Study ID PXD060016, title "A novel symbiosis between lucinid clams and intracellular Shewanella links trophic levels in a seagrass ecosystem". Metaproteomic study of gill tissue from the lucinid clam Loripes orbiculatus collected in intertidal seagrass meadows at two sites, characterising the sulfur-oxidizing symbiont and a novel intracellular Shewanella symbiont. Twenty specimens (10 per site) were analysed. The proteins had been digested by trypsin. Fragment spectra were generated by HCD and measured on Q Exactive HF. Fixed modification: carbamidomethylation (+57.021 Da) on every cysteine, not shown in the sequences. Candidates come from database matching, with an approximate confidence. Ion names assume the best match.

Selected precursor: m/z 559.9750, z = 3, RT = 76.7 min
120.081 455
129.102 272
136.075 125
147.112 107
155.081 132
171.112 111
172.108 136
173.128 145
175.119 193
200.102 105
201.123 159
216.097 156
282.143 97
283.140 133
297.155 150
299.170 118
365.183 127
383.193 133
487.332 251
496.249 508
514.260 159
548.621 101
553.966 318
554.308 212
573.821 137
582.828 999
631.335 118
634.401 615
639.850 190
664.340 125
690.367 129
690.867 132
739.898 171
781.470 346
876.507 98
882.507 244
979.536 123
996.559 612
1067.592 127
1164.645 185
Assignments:
y1 +R: 175.119
y4 +AIK: 487.332
y5 +F: 634.401
y6 +F: 781.470
y8 +NT: 996.559
y9 +A: 1067.592
y10 +P: 1164.645
y10++: 582.828
y11++ +N: 639.850
y12++ +T: 690.367
b2 +QA: 200.102
b3 +V: 299.170
b5 +TN: 514.260
y8-NH3: 979.536
y10-H2O++: 573.821
y11-NH3++: 631.335
b3-NH3: 282.143
b4-NH3: 383.193
b5-H2O: 496.249
b7-H2O: 664.340
a2: 172.108
precursor-H2O+++: 553.966
int. AV: 171.112
int. VT-CO: 173.128
int. VT: 201.123
int. TN: 216.097
int. NPA: 283.140
immonium F: 120.081
y12++ isotope: 690.867
Top hit: QAVTNPANTFFAIKR 0.99
Mods: none | Monoisotopic mass: 1676.8998 Da | Precursor mass error: +2.0 ppm | Explained intensity: 80% | Bond coverage: 10 of 14 | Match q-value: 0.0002 | Measured neutral mass: 1676.903 Da